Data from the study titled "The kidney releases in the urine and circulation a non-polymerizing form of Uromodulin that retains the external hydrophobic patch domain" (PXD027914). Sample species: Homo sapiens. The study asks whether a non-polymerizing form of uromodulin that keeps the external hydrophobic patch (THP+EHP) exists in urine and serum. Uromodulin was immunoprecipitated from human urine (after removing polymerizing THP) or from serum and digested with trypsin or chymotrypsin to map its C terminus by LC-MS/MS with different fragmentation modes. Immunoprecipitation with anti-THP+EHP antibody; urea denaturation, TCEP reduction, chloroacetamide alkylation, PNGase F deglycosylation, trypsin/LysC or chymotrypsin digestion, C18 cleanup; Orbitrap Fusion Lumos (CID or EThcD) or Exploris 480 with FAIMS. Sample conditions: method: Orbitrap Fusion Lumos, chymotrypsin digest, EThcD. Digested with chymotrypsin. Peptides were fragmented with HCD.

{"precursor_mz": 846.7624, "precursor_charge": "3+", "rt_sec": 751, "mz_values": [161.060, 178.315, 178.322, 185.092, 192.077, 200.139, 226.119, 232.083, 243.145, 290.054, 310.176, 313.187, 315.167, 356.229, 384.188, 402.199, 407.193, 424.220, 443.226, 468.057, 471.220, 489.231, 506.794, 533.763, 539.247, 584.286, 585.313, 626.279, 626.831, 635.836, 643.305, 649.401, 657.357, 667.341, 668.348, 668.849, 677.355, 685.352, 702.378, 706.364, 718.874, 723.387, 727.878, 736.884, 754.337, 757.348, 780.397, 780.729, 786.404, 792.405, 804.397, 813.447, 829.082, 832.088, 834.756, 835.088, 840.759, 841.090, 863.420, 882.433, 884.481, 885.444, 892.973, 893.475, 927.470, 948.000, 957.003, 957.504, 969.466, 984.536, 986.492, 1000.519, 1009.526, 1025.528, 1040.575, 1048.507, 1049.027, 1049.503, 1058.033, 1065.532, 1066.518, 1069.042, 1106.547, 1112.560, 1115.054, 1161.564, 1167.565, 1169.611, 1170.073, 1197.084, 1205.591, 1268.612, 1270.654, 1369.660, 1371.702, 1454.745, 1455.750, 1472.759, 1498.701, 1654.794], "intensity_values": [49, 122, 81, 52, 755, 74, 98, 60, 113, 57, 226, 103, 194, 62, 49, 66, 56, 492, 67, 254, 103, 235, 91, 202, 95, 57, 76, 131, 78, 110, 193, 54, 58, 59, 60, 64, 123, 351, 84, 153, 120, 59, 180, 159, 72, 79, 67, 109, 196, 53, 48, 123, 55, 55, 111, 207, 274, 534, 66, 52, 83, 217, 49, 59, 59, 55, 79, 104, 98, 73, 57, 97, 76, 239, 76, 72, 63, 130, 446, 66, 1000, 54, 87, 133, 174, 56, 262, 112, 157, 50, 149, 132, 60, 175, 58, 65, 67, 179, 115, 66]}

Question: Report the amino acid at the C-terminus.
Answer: Tyrosine, Y.

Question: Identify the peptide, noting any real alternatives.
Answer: KADSSPVKAGVETTTPSKQSN(deam)NKY
Confidence in the match: firm

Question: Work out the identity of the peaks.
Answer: int(SP) (185.09) | b(2) (200.14) | int(NK) (243.15) | y(2) (310.18) | int(PSK) (313.19) | b(3) (315.17) | int(VKAG) (356.23) | b(4)-H2O (384.19) | b(4) (402.20) | y(3)-NH3 (407.19) | y(3) (424.22) | b(5)-H2O (471.22) | b(5) (489.23) | y(9)^2 (533.76) | y(4) (539.25) | y(10)^2 (584.29) | b(12)^2 (585.31) | y(5) (626.28) | b(13)-H2O^2 (626.83) | b(13)^2 (635.84) | int(PSKQSN(deam)) (643.31) | a(7) (657.36) | b(7)-H2O (667.34) | b(14)-H2O^2 (677.36) | b(7) (685.35) | b(15)-H2O^2 (727.88) | b(15)^2 (736.88) | y(6) (754.34) | b(8) (813.45) | precursor-H2O^3 (840.76) | precursor-NH3^3 (841.09) | y(16)^2 (863.42) | y(7) (882.43) | b(9) (884.48) | b(18)^2 (892.97) | b(18)^2 13C (893.48) | y(17)^2 (927.47) | b(19)-H2O^2 (948.00) | b(19)^2 (957.00) | b(19)^2 13C (957.50) | y(8) (969.47) | b(20)^2 (1000.52) | y(19)^2 (1025.53) | b(11) (1040.58) | y(9)-H2O (1048.51) | b(21)-H2O^2 (1049.03) | b(21)^2 (1058.03) | y(9) (1066.52) | y(20)^2 (1069.04) | b(22)-NH3^2 (1106.55) | y(21)^2 (1112.56) | b(22)^2 (1115.05) | y(22)-NH3^2 (1161.56) | y(10) (1167.57) | b(12) (1169.61) | y(22)^2 (1170.07) | y(23)-NH3^2 (1197.08) | y(23)^2 (1205.59) | y(11) (1268.61) | b(13) (1270.65) | y(12) (1369.66) | b(14) (1371.70) | b(15)-H2O (1454.75) | b(15)-H2O 13C (1455.75) | b(15) (1472.76) | y(13) (1498.70) | y(15) (1654.79)

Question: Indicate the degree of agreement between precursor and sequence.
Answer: The m/z calculates to 846.7609, so the error is +1.7 ppm.

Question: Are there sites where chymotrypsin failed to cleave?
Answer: None.

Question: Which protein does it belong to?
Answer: Immunoglobulin lambda constant 2 (IGLC2, P0DOY2), residues 43 to 66; number of other genes with the same peptide: 1.